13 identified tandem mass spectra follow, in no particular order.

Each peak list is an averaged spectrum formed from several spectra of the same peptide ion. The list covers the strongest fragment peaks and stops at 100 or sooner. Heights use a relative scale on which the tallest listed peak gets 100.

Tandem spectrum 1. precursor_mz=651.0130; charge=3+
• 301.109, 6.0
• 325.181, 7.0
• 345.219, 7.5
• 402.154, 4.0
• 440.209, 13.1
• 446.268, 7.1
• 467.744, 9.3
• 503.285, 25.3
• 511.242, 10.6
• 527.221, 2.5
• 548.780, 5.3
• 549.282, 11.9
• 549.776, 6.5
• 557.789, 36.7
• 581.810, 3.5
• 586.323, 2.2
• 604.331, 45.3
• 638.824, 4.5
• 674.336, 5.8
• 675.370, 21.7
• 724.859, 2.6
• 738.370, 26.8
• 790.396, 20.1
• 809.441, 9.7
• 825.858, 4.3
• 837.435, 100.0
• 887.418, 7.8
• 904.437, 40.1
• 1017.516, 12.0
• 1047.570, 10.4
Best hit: IVVHSSDVPLNDATGTGLR 0.99
Intensity explained: 98%
Assigned peaks: y3 = 345.219; y4 = 446.268; y5 = 503.285; y6 = 604.331; y7 = 675.370; y8 = 790.396; y9 = 904.437; y10 = 1017.516; y11++ = 557.789; b7 = 738.370; b8 = 837.435; b9++ = 467.744; b10 = 1047.570; b12++ = 638.824; b13++ = 674.336; b14++ = 724.859; y6-H2O = 586.323; y9-NH3 = 887.418; y11-H2O++ = 548.780; y11-NH3++ = 549.282; a8 = 809.441; internal NDA = 301.109; internal PLN = 325.181; internal NDAT = 402.154; internal PLND = 440.209; internal PLNDA = 511.242; y11-NH3++ iso1 = 549.776

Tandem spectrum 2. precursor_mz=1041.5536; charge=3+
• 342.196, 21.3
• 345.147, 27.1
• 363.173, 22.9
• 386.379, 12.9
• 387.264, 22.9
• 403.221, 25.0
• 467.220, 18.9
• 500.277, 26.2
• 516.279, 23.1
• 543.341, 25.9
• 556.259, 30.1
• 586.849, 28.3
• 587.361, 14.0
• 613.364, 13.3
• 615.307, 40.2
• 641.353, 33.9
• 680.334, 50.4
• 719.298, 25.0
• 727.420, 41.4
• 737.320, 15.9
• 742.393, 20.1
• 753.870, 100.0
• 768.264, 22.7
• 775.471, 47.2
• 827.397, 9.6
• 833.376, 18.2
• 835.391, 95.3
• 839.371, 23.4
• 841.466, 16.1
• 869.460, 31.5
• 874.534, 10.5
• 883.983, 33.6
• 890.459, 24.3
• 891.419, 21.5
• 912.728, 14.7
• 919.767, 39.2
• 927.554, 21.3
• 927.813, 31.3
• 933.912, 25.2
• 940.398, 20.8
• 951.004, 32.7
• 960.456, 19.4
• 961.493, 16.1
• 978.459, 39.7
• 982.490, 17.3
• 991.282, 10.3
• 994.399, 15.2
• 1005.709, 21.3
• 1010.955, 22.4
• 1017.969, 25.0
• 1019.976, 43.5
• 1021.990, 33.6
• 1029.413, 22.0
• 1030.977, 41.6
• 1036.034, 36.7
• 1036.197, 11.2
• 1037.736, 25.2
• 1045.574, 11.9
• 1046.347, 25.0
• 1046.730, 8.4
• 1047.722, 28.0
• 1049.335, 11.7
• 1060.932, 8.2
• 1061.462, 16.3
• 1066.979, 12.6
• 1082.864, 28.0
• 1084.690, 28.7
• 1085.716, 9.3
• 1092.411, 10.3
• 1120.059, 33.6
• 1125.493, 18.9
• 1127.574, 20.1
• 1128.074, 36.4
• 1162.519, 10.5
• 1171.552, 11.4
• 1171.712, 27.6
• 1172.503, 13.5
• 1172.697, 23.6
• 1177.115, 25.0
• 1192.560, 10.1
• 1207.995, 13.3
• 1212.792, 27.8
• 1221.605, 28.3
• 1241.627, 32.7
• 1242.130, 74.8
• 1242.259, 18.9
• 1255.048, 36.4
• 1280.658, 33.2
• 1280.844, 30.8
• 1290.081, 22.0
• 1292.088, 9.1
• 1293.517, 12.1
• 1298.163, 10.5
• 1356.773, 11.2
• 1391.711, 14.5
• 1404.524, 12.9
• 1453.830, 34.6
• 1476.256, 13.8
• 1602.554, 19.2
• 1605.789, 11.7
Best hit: LEVWLEVESHHFYPNASPLVFQLLVR 0.99
Intensity explained: 39%
Assigned peaks: y3 = 387.264; y6 = 775.471; y7 = 874.534; y9 = 1084.690; y10 = 1171.712; y12 = 1356.773; y13 = 1453.830; y13++ = 727.420; y16++ = 951.004; y19++ = 1127.574; y20++ = 1177.115; y21++ = 1241.627; y22++ = 1298.163; y23+++ = 927.813; b3 = 342.196; b5 = 641.353; b7 = 869.460; b11++ = 680.334; b12++ = 753.870; b13++ = 835.391; b17++ = 1019.976; y11-NH3++ = 613.364; b17-H2O++ = 1010.955; a7 = 841.466; internal PNASP = 467.220; y19++ iso1 = 1128.074; y10 iso1 = 1172.697; y21++ iso1 = 1242.130

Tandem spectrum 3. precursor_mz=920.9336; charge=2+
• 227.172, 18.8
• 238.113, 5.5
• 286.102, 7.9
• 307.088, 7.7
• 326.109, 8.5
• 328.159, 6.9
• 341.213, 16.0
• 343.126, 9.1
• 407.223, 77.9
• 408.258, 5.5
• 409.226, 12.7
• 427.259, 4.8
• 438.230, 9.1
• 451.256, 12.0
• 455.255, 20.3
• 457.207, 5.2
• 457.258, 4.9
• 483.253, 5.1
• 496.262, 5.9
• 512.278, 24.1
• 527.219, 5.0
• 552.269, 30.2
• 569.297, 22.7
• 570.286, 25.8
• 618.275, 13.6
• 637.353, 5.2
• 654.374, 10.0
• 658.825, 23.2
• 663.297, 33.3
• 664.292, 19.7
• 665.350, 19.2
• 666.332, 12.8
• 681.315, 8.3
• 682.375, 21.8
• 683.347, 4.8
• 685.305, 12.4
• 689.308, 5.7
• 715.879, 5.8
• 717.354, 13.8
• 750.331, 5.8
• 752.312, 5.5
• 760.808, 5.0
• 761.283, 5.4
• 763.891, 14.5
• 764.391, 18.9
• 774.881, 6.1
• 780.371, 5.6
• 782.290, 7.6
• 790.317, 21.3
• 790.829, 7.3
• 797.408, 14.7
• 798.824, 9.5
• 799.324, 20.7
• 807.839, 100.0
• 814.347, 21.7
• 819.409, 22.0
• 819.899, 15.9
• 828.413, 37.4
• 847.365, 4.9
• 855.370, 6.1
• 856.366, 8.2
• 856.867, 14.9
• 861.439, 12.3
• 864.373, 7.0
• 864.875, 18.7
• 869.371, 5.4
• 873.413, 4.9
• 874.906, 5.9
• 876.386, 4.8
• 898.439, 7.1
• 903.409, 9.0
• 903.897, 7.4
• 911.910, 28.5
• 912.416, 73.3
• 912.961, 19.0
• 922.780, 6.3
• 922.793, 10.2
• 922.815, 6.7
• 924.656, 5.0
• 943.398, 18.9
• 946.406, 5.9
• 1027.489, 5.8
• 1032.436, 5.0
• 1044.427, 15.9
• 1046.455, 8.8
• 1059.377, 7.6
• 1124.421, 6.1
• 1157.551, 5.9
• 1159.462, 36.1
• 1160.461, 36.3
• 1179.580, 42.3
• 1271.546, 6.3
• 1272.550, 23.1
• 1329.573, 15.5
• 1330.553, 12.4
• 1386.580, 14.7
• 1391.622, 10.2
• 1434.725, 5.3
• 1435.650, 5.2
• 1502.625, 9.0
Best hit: IINNGGIDTEEDYPYK 0.99
Intensity explained: 54%
Assigned peaks: y3 = 407.223; y4 = 570.286; y5 = 685.305; y6 = 814.347; y7 = 943.398; y8 = 1044.427; y9 = 1159.462; y10 = 1272.550; y11 = 1329.573; y12 = 1386.580; y14++ = 807.839; y15++ = 864.373; b2 = 227.172; b3 = 341.213; b4 = 455.255; b5 = 512.278; b6 = 569.297; b7 = 682.375; b8 = 797.408; b9 = 898.439; b10 = 1027.489; b12 = 1271.546; y14-H2O++ = 798.824; y14-NH3++ = 799.324; y15-H2O++ = 855.370; b4-NH3 = 438.230; b6-NH3 = 552.269; b7-NH3 = 665.350; b8-NH3 = 780.371; a4 = 427.259; a7 = 654.374; parent-H2O++ = 911.910; parent-NH3++ = 912.416; internal NNGG = 343.126; y9 iso1 = 1160.461

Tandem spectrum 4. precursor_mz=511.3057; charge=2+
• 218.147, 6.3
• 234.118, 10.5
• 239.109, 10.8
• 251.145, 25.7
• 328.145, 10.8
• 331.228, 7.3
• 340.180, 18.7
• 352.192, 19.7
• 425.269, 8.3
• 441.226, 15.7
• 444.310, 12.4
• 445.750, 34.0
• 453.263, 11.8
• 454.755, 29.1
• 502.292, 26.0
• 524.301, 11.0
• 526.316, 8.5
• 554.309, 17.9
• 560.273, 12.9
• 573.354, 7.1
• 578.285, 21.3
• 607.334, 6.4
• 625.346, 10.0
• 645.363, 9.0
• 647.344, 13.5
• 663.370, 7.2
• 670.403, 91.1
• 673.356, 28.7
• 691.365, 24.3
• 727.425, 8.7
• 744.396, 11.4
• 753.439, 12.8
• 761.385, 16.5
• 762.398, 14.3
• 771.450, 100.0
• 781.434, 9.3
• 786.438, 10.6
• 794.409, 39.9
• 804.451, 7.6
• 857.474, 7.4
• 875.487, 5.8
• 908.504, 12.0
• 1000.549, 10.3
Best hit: IHTPELLAK 0.99
Intensity explained: 75%
Assigned peaks: y2 = 218.147; y3 = 331.228; y4 = 444.310; y5 = 573.354; y6 = 670.403; y7 = 771.450; y8 = 908.504; y8++ = 454.755; b2 = 251.145; b3 = 352.192; b5 = 578.285; b6 = 691.365; b7 = 804.451; b8 = 875.487; y7-H2O = 753.439; y8-H2O++ = 445.750; b5-H2O = 560.273; b6-H2O = 673.356; b7-H2O = 786.438; b8-H2O = 857.474; a6 = 663.370; parent-H2O++ = 502.292; internal HT = 239.109; internal TPE = 328.145; internal PEL = 340.180; internal TPEL = 441.226; internal PELL = 453.263; internal PELLA = 524.301

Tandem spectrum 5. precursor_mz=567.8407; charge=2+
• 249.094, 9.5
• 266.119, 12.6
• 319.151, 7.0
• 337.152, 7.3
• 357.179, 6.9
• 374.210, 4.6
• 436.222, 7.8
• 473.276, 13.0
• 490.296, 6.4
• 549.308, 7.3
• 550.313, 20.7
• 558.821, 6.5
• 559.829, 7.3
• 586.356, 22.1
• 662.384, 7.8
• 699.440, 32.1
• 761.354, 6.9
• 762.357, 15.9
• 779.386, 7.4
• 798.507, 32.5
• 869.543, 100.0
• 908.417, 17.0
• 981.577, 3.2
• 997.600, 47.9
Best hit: HQAVLLVAQR 0.99
Intensity explained: 79%
Assigned peaks: y3 = 374.210; y4 = 473.276; y5 = 586.356; y6 = 699.440; y7 = 798.507; y8 = 869.543; y9 = 997.600; b2 = 266.119; b3 = 337.152; b4 = 436.222; b5 = 549.308; b6 = 662.384; y3-NH3 = 357.179; b2-NH3 = 249.094; b3-H2O = 319.151; parent-H2O++ = 558.821

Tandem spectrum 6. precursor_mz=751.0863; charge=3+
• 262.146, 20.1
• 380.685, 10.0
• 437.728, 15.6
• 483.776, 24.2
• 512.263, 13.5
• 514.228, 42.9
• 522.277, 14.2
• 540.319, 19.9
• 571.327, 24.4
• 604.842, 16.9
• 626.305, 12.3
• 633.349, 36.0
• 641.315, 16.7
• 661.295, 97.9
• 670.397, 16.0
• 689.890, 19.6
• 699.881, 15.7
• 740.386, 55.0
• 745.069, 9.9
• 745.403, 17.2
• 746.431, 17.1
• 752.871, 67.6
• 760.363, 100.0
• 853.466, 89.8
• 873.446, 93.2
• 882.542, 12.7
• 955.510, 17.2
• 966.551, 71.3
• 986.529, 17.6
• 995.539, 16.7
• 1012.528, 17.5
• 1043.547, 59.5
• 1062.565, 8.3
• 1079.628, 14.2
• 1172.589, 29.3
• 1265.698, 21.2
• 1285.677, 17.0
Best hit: KVNPSDVIILEGILVFHDSR 0.99
Intensity explained: 87%
Assigned peaks: y2 = 262.146; y4 = 514.228; y5 = 661.295; y6 = 760.363; y6++ = 380.685; y7 = 873.446; y8 = 986.529; y9 = 1043.547; y9++ = 522.277; y10 = 1172.589; y11 = 1285.677; y12++ = 699.881; y17++ = 955.510; y18++ = 1012.528; b6 = 641.315; b7 = 740.386; b8 = 853.466; b9 = 966.551; b9++ = 483.776; b10 = 1079.628; b10++ = 540.319; b11++ = 604.842; b12 = 1265.698; b12++ = 633.349; b13++ = 689.890; b14++ = 746.431; b18++ = 995.539; parent-H2O+++ = 745.069; parent-NH3+++ = 745.403; internal PSDVI = 512.263

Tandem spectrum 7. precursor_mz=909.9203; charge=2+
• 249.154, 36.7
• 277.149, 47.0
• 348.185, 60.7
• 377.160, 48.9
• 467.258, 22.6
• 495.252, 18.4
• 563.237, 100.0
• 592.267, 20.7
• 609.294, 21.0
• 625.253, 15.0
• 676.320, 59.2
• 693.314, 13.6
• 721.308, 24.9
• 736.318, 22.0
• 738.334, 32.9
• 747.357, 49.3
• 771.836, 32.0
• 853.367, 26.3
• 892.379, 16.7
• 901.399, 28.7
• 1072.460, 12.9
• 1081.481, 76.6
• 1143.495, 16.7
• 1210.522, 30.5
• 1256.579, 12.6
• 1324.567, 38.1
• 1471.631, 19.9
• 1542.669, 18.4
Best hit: IYAFNEGNYALWDDK 0.99
Intensity explained: 97%
Assigned peaks: y3 = 377.160; y4 = 563.237; y5 = 676.320; y6 = 747.357; y9 = 1081.481; y10 = 1210.522; y11 = 1324.567; y12 = 1471.631; y12++ = 736.318; y13 = 1542.669; y13++ = 771.836; y14++ = 853.367; b2 = 277.149; b3 = 348.185; b4 = 495.252; b5 = 609.294; b6 = 738.334; b9 = 1072.460; b10 = 1143.495; b11 = 1256.579; b5-NH3 = 592.267; b6-NH3 = 721.308; b8-NH3 = 892.379; a2 = 249.154; a4 = 467.258; parent-NH3++ = 901.399

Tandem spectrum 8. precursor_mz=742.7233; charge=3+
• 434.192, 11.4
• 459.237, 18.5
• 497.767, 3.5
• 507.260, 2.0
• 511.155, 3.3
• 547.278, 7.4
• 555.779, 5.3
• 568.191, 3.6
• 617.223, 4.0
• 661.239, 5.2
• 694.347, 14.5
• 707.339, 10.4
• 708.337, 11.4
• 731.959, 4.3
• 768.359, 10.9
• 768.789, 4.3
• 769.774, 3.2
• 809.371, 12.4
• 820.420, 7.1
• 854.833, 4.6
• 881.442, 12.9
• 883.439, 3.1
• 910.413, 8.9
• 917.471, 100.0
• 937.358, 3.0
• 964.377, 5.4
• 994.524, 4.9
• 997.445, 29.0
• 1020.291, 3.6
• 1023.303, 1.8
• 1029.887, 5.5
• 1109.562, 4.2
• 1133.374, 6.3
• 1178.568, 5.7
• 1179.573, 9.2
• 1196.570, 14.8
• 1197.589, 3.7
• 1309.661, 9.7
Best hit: KFGNSSFLIDSIPIAEFQGR 0.90
Intensity explained: 54%
Assigned peaks: y4 = 507.260; y6 = 707.339; y7 = 820.420; y8 = 917.471; y8++ = 459.237; b7 = 768.359; b8 = 881.442; b9 = 994.524; b9++ = 497.767; b11 = 1196.570; b12 = 1309.661; b11-H2O = 1178.568; b11 iso1 = 1197.589

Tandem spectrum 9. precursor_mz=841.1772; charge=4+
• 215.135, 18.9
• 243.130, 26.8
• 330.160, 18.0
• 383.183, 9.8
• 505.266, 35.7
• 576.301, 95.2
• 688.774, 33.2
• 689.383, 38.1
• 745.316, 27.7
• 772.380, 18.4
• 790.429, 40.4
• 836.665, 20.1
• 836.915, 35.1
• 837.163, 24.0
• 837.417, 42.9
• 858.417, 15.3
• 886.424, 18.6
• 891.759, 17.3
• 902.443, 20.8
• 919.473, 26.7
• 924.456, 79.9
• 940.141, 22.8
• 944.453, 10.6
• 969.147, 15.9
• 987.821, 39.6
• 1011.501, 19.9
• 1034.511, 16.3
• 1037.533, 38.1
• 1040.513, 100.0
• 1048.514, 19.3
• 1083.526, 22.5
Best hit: LESAGSLENELEVLHQHISQVEETIATTQR 0.90
Intensity explained: 69%
Assigned peaks: y4 = 505.266; y5 = 576.301; y6 = 689.383; y7 = 790.429; y8 = 919.473; y9 = 1048.514; y26+++ = 987.821; y27+++ = 1011.501; y28+++ = 1040.513; y29+++ = 1083.526; b2 = 243.130; b3 = 330.160; b24+++ = 891.759; y8-NH3 = 902.443; b4-H2O = 383.183; a2 = 215.135; parent-H2O++++ = 836.665; parent-NH3++++ = 836.915; parent-NH3++++ iso1 = 837.163; parent-NH3++++ iso2 = 837.417

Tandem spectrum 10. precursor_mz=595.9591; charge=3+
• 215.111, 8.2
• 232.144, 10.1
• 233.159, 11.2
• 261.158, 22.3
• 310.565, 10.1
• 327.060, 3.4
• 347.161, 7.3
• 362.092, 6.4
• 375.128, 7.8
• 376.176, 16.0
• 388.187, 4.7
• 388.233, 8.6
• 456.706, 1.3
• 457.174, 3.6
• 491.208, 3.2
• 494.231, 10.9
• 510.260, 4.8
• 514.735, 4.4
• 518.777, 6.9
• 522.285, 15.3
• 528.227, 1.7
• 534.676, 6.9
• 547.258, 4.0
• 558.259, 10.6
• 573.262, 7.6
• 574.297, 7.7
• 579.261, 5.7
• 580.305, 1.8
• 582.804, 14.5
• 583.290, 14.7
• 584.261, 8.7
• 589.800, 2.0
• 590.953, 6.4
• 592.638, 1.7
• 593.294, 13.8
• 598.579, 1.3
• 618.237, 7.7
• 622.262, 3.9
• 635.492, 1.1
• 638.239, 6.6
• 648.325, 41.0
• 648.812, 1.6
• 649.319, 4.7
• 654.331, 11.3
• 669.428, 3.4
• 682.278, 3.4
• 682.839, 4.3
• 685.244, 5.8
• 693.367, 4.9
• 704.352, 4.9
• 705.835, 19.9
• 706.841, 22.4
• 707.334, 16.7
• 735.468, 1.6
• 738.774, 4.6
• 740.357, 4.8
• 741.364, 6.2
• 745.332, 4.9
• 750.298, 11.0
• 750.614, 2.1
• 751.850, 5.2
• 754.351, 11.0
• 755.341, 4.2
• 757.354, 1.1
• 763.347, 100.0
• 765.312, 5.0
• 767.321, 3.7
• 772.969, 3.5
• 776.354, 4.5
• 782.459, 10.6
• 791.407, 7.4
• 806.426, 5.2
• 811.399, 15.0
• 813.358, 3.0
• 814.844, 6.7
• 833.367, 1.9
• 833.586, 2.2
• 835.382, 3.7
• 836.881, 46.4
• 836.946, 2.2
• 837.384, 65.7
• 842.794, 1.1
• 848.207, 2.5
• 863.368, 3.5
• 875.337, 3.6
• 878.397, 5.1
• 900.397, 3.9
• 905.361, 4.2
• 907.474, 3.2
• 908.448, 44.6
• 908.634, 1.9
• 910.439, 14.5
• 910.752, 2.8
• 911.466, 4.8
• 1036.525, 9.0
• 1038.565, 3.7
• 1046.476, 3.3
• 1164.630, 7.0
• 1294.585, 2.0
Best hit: IFDN[Deamidated]MQKPAFVFDGR 0.99
Intensity explained: 61%
Assigned peaks: y2 = 232.144; y3 = 347.161; y4 = 494.231; y5 = 593.294; y6 = 740.357; y7 = 811.399; y8 = 908.448; y9 = 1036.525; y9++ = 518.777; y10 = 1164.630; y10++ = 582.804; y11++ = 648.325; y12++ = 705.835; y13++ = 763.347; y14++ = 836.881; y14+++ = 558.259; b2 = 261.158; b3 = 376.176; b4 = 491.208; b5 = 622.262; b6 = 750.298; b7 = 878.397; b9 = 1046.476; y2-NH3 = 215.111; y9-NH3++ = 510.260; y10-NH3++ = 574.297; y13-H2O++ = 754.351; b9-H2O++ = 514.735; a2 = 233.159; internal DN[Deamidated]M = 362.092; internal N[Deamidated]MQ = 375.128; y14++ iso1 = 837.384

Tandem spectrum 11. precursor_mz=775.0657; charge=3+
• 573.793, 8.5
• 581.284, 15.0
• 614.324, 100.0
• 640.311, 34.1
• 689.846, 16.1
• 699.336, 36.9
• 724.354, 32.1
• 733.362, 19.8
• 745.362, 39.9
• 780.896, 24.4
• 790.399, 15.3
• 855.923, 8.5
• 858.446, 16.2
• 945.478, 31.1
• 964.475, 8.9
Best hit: LGDHYIPPATVDVSLMPPIC[Carbamidomethyl]K 0.90
Intensity explained: 94%
Assigned peaks: y5 = 614.324; y6 = 745.362; y7 = 858.446; y8 = 945.478; b6 = 699.336; b9 = 964.475; b12++ = 640.311; b13++ = 689.846; b14++ = 733.362; b11-H2O++ = 573.793; b14-H2O++ = 724.354; b15-H2O++ = 780.896; internal PPATVD = 581.284

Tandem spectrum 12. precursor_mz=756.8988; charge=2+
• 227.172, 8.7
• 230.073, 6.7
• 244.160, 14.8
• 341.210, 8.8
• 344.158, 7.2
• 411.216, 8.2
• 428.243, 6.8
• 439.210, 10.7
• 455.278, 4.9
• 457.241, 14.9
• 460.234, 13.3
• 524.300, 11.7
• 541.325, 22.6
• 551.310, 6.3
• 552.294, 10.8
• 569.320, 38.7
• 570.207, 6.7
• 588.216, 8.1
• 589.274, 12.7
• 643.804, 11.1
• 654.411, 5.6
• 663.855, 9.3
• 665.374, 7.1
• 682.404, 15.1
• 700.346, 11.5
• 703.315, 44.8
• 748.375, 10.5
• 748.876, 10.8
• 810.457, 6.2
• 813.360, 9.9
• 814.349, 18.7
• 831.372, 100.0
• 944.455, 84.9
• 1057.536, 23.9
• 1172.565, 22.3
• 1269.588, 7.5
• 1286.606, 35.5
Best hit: ILNDLIQNESEPK 0.99
Intensity explained: 87%
Assigned peaks: y2 = 244.160; y4 = 460.234; y5 = 589.274; y6 = 703.315; y7 = 831.372; y8 = 944.455; y9 = 1057.536; y10 = 1172.565; y11 = 1286.606; y11++ = 643.804; y12++ = 700.346; b2 = 227.172; b3 = 341.210; b5 = 569.320; b6 = 682.404; b7 = 810.457; y7-H2O = 813.360; y7-NH3 = 814.349; b4-NH3 = 439.210; b5-H2O = 551.310; b5-NH3 = 552.294; b6-NH3 = 665.374; a5 = 541.325; a6 = 654.411; parent-NH3++ = 748.375; internal ND = 230.073; parent-NH3++ iso1 = 748.876

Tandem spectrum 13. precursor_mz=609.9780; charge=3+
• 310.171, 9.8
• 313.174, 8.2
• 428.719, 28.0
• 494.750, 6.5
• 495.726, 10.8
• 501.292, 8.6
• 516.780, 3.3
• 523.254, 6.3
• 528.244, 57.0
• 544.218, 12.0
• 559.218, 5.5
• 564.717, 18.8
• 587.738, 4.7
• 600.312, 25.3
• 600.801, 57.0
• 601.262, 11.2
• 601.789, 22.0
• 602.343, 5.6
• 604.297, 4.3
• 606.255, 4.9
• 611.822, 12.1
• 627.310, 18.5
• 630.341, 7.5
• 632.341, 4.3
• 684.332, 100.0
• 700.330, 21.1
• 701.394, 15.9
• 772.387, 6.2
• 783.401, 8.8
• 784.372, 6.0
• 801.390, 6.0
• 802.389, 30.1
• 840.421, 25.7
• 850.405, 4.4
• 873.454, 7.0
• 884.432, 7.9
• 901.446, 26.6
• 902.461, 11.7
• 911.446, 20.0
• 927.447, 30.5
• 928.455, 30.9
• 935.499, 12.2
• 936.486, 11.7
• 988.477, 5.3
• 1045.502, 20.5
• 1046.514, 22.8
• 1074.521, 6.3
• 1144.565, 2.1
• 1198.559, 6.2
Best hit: KTTVAEN[Deamidated]GVSGVGVSEHR 0.99
Intensity explained: 58%
Assigned peaks: y4 = 528.244; y5 = 627.310; y6 = 684.332; y7 = 783.401; y8 = 840.421; y9 = 927.447; y12 = 1198.559; y17++ = 850.405; b5 = 501.292; b6 = 630.341; b8 = 802.389; b9 = 901.446; b10 = 988.477; b10++ = 494.750; b11 = 1045.502; b11++ = 523.254; b12 = 1144.565; b8-H2O = 784.372; b9-NH3 = 884.432; a6 = 602.343; a9 = 873.454; parent-NH3+++ = 604.297; b9 iso1 = 902.461; y9 iso1 = 928.455; b11 iso1 = 1046.514

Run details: In terms of species, the sample is from Zea mays. Fragmentation = CID.